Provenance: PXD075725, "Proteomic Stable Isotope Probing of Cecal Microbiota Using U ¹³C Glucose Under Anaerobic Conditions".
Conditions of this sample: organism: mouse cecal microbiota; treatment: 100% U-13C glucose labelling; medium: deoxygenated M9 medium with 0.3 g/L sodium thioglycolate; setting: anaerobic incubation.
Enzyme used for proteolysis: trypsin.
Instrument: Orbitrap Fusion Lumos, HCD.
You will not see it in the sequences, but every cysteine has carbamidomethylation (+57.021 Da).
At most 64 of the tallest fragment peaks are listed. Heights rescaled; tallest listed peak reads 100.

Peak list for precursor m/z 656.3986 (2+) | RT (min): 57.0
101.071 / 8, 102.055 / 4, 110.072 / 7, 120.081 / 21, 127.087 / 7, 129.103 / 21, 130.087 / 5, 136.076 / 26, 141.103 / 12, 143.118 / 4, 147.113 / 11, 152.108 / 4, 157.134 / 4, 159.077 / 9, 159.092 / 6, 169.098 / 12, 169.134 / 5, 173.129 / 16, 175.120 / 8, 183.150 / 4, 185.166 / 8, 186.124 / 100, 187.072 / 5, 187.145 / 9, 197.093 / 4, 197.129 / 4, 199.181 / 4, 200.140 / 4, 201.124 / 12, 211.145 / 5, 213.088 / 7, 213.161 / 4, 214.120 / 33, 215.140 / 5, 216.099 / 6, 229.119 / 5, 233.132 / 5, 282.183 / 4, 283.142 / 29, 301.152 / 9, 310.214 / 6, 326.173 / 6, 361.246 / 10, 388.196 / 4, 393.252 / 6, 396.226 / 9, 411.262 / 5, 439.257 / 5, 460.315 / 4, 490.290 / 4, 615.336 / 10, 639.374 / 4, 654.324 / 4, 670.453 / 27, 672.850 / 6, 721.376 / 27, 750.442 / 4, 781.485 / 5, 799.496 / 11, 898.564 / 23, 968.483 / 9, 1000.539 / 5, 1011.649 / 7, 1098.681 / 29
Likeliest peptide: NVSIVEPLVTIK
Chance of being right: 99%
Mods: none
Calculated monoisotopic mass: 1310.7810 Da
Precursor mass error: +1.3 ppm
Intensity explained: 64%
Observed mass: 1310.783 Da
Order taken from the database: N1-V2, P7-L8, T10-I11
Peak annotations:
101.071 / 8 ?, 102.055 / 4 Imm-E, 110.072 / 7 ?, 120.081 / 21 ?, 127.087 / 7 ?, 129.103 / 21 y1-18, 130.087 / 5 y1-17, 136.076 / 26 ?, 141.103 / 12 ?, 143.118 / 4 ?, 147.113 / 11 y1, 152.108 / 4 ?, 157.134 / 4 ?, 159.077 / 9 ?, 159.092 / 6 ?, 169.098 / 12 ?, 169.134 / 5 ?, 173.129 / 16 internal SI-28, 175.120 / 8 ?, 183.150 / 4 internal PL-28, 185.166 / 8 internal IV-28, 186.124 / 100 a2, 187.072 / 5 ?, 187.145 / 9 internal TI-28, 197.093 / 4 b2-17, 197.129 / 4 internal TI-18, 199.181 / 4 ?, 200.140 / 4 ?, 201.124 / 12 internal SI, 211.145 / 5 internal PL, 213.088 / 7 ?, 213.161 / 4 internal IV, 214.120 / 33 b2, 215.140 / 5 internal TI, 216.099 / 6 ?, 229.119 / 5 internal VE, 233.132 / 5 ?, 282.183 / 4 ?, 283.142 / 29 b3-18, 301.152 / 9 b3, 310.214 / 6 internal PLV, 326.173 / 6 internal VEP, 361.246 / 10 y3, 388.196 / 4 ?, 393.252 / 6 ?, 396.226 / 9 b4-18, 411.262 / 5 internal PLVT, 439.257 / 5 internal IVEP, 460.315 / 4 y4, 490.290 / 4 ?, 615.336 / 10 ?, 639.374 / 4 ?, 654.324 / 4 ?, 670.453 / 27 y6, 672.850 / 6 ?, 721.376 / 27 ?, 750.442 / 4 ?, 781.485 / 5 y7-18, 799.496 / 11 y7, 898.564 / 23 y8, 968.483 / 9 ?, 1000.539 / 5 ?, 1011.649 / 7 y9, 1098.681 / 29 y10